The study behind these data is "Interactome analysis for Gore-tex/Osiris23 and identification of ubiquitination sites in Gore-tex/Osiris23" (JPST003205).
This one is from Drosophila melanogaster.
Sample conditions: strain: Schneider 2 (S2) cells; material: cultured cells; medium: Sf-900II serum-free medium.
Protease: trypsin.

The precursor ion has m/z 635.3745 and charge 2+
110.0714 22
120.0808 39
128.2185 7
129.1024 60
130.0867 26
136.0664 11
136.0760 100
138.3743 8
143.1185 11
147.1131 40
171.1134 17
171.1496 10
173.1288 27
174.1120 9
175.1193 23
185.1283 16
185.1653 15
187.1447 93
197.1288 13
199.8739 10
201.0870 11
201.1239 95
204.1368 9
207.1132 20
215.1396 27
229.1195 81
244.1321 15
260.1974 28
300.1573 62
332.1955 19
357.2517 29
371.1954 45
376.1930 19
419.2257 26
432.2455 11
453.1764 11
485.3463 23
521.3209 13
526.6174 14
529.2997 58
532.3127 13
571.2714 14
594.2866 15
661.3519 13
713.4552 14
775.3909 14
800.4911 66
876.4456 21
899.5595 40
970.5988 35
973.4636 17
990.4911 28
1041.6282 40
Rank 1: DLAAVSLDKPIK, probability 0.99
Elemental formula: C57H100N14O18
Theoretical neutral mass: 1268.7340 Da
Error: +0.3 ppm
Matched intensity: 50%
Observed mass: 1268.734 Da
Annotation:
y1-H2O	129.1024
y1-NH3	130.0867
int AV-CO	143.1185
y1	147.1131
int AV	171.1134
int LA	185.1283
a2	201.1239
b2	229.1195
int DK	244.1321
y2	260.1974
b3	300.1573
y3	357.2517
b4	371.1954
y4	485.3463
y10++	521.3209
y6	713.4552
y7	800.4911
y8	899.5595
y9	970.5988
y10	1041.6282